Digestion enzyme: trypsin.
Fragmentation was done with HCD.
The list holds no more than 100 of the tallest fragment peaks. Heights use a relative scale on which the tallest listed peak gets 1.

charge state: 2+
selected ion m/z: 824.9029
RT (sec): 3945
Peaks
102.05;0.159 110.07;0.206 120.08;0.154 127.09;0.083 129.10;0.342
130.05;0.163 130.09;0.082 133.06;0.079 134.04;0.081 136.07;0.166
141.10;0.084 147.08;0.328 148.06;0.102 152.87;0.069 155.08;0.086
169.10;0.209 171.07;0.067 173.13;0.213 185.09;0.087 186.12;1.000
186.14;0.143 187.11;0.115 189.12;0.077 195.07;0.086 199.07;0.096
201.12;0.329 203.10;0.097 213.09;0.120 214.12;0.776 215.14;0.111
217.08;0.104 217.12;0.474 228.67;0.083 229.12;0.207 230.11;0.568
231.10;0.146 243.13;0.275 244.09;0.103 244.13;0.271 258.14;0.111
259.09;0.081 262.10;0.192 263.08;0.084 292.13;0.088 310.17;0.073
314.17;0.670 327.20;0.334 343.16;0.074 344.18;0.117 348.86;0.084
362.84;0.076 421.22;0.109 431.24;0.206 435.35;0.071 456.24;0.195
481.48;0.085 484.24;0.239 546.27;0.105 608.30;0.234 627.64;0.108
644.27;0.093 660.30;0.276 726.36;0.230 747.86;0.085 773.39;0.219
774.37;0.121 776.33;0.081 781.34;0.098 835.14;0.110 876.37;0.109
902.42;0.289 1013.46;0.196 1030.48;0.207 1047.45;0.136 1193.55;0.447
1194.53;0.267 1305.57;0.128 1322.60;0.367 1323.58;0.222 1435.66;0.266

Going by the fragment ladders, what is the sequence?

The neutral mass is 1647.791 Da for the 2+ precursor at m/z 824.9029.

The y series goes from the C-terminus, and its starting value is water plus a proton (19.018):
y ion 431.24: +412.22 = residues not identified by this step
y ion 546.27: +115.03 = D
y ion 660.30: +114.03 = N
y ion 773.39: +113.09 = L/I
y ion 902.42: +129.03 = E
y ion 1030.48: +128.06 = Q
y ion 1193.55: +163.07 = Y
y ion 1322.60: +129.05 = E
Gap between the last y ion and the whole peptide (MH+): 326.20 = residues not identified by this step

The b-ion series, read from the N-terminus, with a start of 1.007 (one proton):
b2 214.12: +213.11 = possibly G + R, or N + V (order not shown)
b3 327.20: +113.08 = L/I
b4 456.24: +129.04 = E

From these steps alone: <gap 213.11>LEYQELND<gap 412.22>. Read L as L or I.

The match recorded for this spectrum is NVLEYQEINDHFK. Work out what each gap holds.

- NV: calculated 213.111, observed 213.11
- HFK: calculated 412.222, observed 412.22
Total: 1647.789 Da calculated, 1647.791 Da from the precursor.

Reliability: almost certain, 99%
What each peak is: 186.12 [a2]; 214.12 [b2]; 1193.55 [y9]; 1322.60 [y10]; 129.10 [y1-H2O]; 327.20 [b3]; 902.42 [y7]; 660.30 [y5]; 1435.66 [y11]; 773.39 [y6]; 1030.48 [y8]; 431.24 [y3]; 110.07 [immonium H]; 1013.46 [y8-NH3]; 456.24 [b4]; 136.07 [immonium Y]; 102.05 [immonium E]; 120.08 [immonium F]; 1305.57 [y10-NH3]; 546.27 [y4]; 130.09 [y1-NH3]; 343.16 [internal IND]; 310.17 [b3-NH3]